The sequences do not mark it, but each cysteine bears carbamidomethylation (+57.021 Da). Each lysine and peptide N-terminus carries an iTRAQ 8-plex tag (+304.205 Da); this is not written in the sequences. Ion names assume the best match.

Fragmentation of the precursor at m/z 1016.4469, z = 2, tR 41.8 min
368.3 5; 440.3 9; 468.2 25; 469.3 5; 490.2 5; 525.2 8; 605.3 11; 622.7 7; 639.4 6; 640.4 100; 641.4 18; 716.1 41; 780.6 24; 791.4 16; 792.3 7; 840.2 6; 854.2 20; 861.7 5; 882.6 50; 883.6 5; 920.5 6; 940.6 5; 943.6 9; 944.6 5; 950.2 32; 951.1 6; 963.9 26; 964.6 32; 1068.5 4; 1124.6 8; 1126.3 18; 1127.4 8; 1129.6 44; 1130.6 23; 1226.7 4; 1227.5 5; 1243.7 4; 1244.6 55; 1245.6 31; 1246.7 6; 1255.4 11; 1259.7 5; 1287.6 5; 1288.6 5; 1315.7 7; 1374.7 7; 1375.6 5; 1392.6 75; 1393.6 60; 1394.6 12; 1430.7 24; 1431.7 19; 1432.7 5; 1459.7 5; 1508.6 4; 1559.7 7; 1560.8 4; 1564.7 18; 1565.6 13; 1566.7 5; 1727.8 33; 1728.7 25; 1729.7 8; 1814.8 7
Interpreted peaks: a1 440.3; b1 468.2; b1 M+1 469.3; b2 525.2; b3 640.4; b3 M+1 641.4; b10++ 716.1; b11++ 780.6; b12++ 854.2; b13++ 882.6; b5 943.6; b5 M+1 944.6; b14++ 963.9; b7 1129.6; b7 M+1 1130.6; b8-H2O 1226.7; b8 1244.6; a9 1287.6; b9 1315.7; y12-H2O 1374.7; y12 1392.6; y12 M+1 1393.6; b10 1430.7; b10 M+1 1431.7; b11 1559.7; b11 M+1 1560.8; y14 1564.7; y14 M+1 1565.6
Likeliest peptide: YGDFRADDADEFGYS
Match probability: 0.99
Alternative assignments: -
PTMs: only the fixed ones | Molecular formula: C83[13C]7H122N21[15N]O32 | Matched intensity: 66% | Backbone bonds with an ion: 12 of 14 | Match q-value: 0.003

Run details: Derived from Rattus rattus. The sample: material: INS-1E insulinoma cells; strain: INS-1E. The enzyme used for digestion was trypsin. Tandem mass spectra were obtained on LTQ Orbitrap Velos by means of CID fragmentation. MS2 resolution: low (0.5 m/z tolerance).